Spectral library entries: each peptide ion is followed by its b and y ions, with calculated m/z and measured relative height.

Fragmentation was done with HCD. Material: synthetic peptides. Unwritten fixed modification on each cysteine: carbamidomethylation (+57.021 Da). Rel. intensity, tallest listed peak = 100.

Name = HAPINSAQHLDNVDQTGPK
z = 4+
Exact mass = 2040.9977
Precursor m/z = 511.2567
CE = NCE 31
MZ	int	Ion
147.113	15	y1
209.103	74	b2
244.166	14	y2
267.145	3	b5^2+
301.187	20	y3
306.156	3	b3
310.661	3	b6^2+
372.698	3	y7^2+
402.235	19	y4
419.240	29	b4
478.738	4	b9^2+
530.293	24	y5
533.283	12	b5
535.281	5	b10^2+
592.794	17	b11^2+
612.304	11	y11^2+
620.315	7	b6
645.320	100	y6
649.815	54	b12^2+
676.334	5	y12^2+
691.352	4	b7
699.350	5	b13^2+
711.852	6	y13^2+
744.389	9	y7
755.368	22	y14^2+
812.390	7	y15^2+
819.411	9	b8
858.432	4	y8
973.458	4	y9
1086.543	7	y10
//

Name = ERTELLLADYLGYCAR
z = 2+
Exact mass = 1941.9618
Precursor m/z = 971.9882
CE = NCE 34
MZ	int	Ion
175.119	29	y1
246.156	6	y2
286.151	15	b2
387.199	4	b3
406.187	5	y3
516.241	15	b4
521.282	3	b9^2+
569.250	4	y4
626.271	12	y5
629.325	6	b5
739.356	8	y6
742.409	11	b6
855.493	10	b7
902.419	100	y7
907.467	51	y15^2+
1017.446	22	y8
1041.557	84	b9
1088.483	32	y9
1201.567	42	y10
1204.621	12	b10
1314.651	24	y11
1317.705	8	b11
1374.726	15	b12
1427.735	18	y12
1537.790	9	b13
1556.778	7	y13
1657.825	16	y14
//

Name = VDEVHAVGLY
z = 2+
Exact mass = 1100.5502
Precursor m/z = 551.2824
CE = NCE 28
MZ	int	Ion
182.081	100	y1
215.103	15	b2
295.165	11	y2
344.145	4	b3
352.187	3	y3
404.203	3	b8^2+
460.745	1	b9^2+
580.273	9	b5
651.310	24	b6
659.351	5	y6
750.378	23	b7
758.420	3	y7
807.400	54	b8
887.462	9	y8
920.484	40	b9
1002.489	13	y9
//

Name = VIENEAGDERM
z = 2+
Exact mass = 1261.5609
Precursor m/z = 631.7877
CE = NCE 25
MZ	int	Ion
150.058	2	y1
213.160	100	b2
306.159	8	y2
342.202	22	b3
435.202	29	y3
456.245	8	b4
461.190	2	y8^2+
525.711	20	y9^2+
550.229	9	y4
557.262	10	b10^2+
582.253	15	y10^2+
585.288	18	b5
607.250	58	y5
656.325	6	b6
678.288	61	y6
807.330	17	y7
828.373	2	b8
921.373	39	y8
1050.416	86	y9
1163.500	5	y10
//

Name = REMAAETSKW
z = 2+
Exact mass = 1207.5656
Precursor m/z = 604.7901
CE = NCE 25
MZ	int	Ion
205.097	20	y1
286.151	2	b2
333.192	17	y2
395.182	2	b7^2+
417.191	2	b3
420.224	8	y3
488.229	4	b4
502.745	20	b9^2+
521.272	10	y4
559.266	10	b5
650.314	2	y5
688.308	35	b6
721.352	1	y6
789.356	44	b7
792.389	1	y7
876.388	100	b8
1004.483	33	b9
1052.472	1	y9
//

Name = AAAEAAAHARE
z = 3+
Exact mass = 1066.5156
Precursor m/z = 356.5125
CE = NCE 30
MZ	int	Ion
143.081	71	b2
256.632	30	y4^2+
292.151	28	y5^2+
327.670	26	y6^2+
343.161	12	b4
363.188	56	y7^2+
375.199	30	y3
427.709	19	y8^2+
463.228	17	y9^2+
512.258	69	y4
583.295	77	y5
654.332	69	y6
725.369	100	y7
854.411	19	y8
//

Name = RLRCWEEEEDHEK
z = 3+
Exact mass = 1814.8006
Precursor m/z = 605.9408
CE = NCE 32
MZ	int	Ion
147.113	9	y1
276.155	8	y2
413.214	12	y3
451.227	5	b6^2+
515.748	4	b7^2+
528.241	3	y4
580.269	5	b8^2+
644.791	8	b9^2+
702.304	100	b10^2+
770.833	27	b11^2+
786.326	1	y6
835.355	11	b12^2+
915.369	1	y7
//

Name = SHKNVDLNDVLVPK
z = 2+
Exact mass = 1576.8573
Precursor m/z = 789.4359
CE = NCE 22
MZ	int	Ion
225.098	28	b2
244.166	100	y2
343.234	8	y3
353.193	22	b3
467.236	5	b4
555.386	4	y5
561.781	5	b10^2+
566.305	10	b5
618.323	11	b11^2+
667.857	10	b12^2+
677.390	28	y12^2+
681.331	4	b6
897.540	5	y8
1023.485	5	b9
1111.636	4	y10
1122.554	3	b10
1225.679	17	y11
1235.638	10	b11
1334.706	45	b12
1353.774	4	y12
//

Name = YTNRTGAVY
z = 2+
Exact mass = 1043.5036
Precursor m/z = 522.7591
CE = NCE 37
MZ	int	Ion
182.081	52	y1
265.118	3	b2
281.150	7	y2
347.169	1	b6^2+
382.688	2	b7^2+
535.262	9	b4
636.310	2	b5
666.357	3	y6
693.331	14	b6
764.369	100	b7
780.400	25	y7
863.437	23	b8
881.448	20	y8
//